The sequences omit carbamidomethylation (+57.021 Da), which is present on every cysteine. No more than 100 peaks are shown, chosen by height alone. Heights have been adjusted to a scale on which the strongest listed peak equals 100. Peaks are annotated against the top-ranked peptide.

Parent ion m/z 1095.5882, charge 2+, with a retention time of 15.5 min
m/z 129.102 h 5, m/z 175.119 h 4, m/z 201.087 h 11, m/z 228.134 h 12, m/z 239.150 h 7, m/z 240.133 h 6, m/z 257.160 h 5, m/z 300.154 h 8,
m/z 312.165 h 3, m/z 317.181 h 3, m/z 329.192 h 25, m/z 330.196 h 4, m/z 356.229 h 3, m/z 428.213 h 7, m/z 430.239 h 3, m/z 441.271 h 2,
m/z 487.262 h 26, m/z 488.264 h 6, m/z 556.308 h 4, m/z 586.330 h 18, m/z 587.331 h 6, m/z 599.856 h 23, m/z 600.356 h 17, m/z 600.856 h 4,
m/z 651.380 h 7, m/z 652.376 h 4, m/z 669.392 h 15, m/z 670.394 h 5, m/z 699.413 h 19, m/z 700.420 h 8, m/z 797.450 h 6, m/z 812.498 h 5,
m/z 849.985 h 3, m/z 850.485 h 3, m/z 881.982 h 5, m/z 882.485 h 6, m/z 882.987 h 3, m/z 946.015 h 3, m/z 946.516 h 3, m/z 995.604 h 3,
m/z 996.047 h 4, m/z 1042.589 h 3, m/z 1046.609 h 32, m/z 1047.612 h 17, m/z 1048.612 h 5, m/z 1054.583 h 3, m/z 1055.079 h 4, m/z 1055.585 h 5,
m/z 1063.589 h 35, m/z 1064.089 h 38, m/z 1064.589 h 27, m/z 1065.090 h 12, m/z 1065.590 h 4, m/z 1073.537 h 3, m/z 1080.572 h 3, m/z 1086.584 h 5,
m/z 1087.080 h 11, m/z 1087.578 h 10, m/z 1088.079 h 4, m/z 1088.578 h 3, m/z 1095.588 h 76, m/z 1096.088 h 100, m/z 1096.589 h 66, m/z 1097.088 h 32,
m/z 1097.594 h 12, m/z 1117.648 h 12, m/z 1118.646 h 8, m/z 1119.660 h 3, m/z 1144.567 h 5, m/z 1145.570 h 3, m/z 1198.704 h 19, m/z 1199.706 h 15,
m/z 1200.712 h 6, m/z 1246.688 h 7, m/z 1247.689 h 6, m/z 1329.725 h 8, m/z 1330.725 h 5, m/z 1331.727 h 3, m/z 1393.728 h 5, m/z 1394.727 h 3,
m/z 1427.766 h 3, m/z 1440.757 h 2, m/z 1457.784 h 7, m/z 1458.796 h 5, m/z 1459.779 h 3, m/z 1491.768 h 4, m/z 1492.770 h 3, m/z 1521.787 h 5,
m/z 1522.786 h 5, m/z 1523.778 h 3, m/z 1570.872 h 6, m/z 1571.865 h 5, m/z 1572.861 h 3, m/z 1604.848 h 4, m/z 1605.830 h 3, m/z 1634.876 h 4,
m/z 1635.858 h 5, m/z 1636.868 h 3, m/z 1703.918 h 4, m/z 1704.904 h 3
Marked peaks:
175.119	y(1)
329.192	y(3)
430.239	y(4)
487.262	y(5)
586.330	y(6)
699.413	y(7)
812.498	y(8)
1046.609	y(10)
1117.648	y(11)
1246.688	y(12)
1393.728	y(13)
1521.787	y(14)
1634.876	y(15)
881.982	y(16)++
946.015	y(17)++
201.087	b(2)
300.154	b(3)
428.213	b(4)
556.308	b(5)
669.392	b(6)
797.450	b(7)
1073.537	b(9)
1144.567	b(10)
1491.768	b(13)
1604.848	b(14)
1703.918	b(15)
312.165	y(3)-NH3
1329.725	y(13)-CH4SO
1457.784	y(14)-CH4SO
1570.872	y(15)-CH4SO
849.985	y(16)-CH4SO++
651.380	b(6)-H2O
1080.572	b(10)-CH4SO
1427.766	b(13)-CH4SO
1063.589	prec-CH4SO++
1086.584	prec-H2O++
1087.080	prec-NH3++
1095.588	prec++
228.134	int(VQ)
257.160	int(QK)
356.229	int(VQK)
330.196	y(3) 13C
488.264	y(5) 13C
587.331	y(6) 13C
670.394	b(6) 13C
700.420	y(7) 13C
850.485	y(16)-CH4SO++ 13C
882.485	y(16)++ 13C
882.987	y(16)++ 13C2
946.516	y(17)++ 13C
1047.612	y(10) 13C
1048.612	y(10) 13C2
1064.089	prec-CH4SO++ 13C
1064.589	prec-CH4SO++ 13C2
1065.090	prec-CH4SO++ 13C3
1087.578	prec-NH3++ 13C
1088.079	prec-NH3++ 13C2
1088.578	prec-NH3++ 13C3
1096.088	prec++ 13C
1096.589	prec++ 13C2
1097.088	prec++ 13C3
1118.646	y(11) 13C
1145.570	b(10) 13C
1247.689	y(12) 13C
1330.725	y(13)-CH4SO 13C
1331.727	y(13)-CH4SO 13C2
1394.727	y(13) 13C
1458.796	y(14)-CH4SO 13C
1492.770	b(13) 13C
1522.786	y(14) 13C
1523.778	y(14) 13C2
1571.865	y(15)-CH4SO 13C
1572.861	y(15)-CH4SO 13C2
Proposed peptides:
1. AEVQKLQM(ox)EAPHIIVGTPGR [0.99]
Modifications: oxidation on M8; Calculated monoisotopic mass: 2189.1627 Da; Precursor mass error: -0.4 ppm; Backbone bonds with an ion: 16 of 19; Species: Homo sapiens; Measured neutral mass: 2189.162 Da

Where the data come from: Source species: Homo sapiens. The study asks how cell context and receptor type shape phosphorylation dynamics of the MEK/ERK module after hepatocyte growth factor or interleukin-6 stimulation. Primary hepatocytes are compared with the HaCaT cell line, combining quantitative mass spectrometry of ERK phospho-forms with dynamic modelling. The approach is also applied to human hepatocellular carcinoma samples. Enzyme used for proteolysis: trypsin. Precursor fragmentation: HCD.